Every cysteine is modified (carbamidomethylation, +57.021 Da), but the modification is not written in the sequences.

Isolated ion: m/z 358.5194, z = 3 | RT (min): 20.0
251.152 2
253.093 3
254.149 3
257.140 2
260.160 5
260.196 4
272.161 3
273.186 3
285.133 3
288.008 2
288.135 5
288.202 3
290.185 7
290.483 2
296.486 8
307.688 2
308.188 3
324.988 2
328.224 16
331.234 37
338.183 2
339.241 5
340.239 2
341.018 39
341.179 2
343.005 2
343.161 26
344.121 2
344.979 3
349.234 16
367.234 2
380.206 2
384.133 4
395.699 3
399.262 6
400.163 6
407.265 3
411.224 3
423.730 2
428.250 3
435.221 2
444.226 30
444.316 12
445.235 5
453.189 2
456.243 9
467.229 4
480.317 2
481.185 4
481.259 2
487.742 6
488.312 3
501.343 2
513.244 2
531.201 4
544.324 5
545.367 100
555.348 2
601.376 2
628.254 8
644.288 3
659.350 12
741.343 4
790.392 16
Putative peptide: VSPMDHFIK
How sure: 99%
Modified residues: none
Precursor mass error: -1.1 ppm
Intensity explained: 19%
Bonds covered: 7 of 8
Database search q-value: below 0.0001
Protein match: Signal recognition particle protein (ffh, Q1D2W0)
Position in protein: 78-86
Neutral mass: 1072.536 Da
Order taken from the database: I8-K9
Fragment annotation:
| m/z | ion |
|---|---|
| 260.196 | y2 |
| 296.486 | y7+++ |
| 395.699 | y6++ |
| 407.265 | y3 |
| 435.221 | y7-H2O++ |
| 444.226 | y7++ |
| 487.742 | y8++ |
| 544.324 | y4 |
| 659.350 | y5 |
| 790.392 | y6 |

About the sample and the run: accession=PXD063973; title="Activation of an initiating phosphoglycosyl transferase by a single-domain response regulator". Organism: Myxococcus xanthus DK 1622. Experimental condition: strain: DK1622 background; material: cells. Enzyme: trypsin. Mass spectrometer: Orbitrap Exploris 480. Fragmentation method: HCD.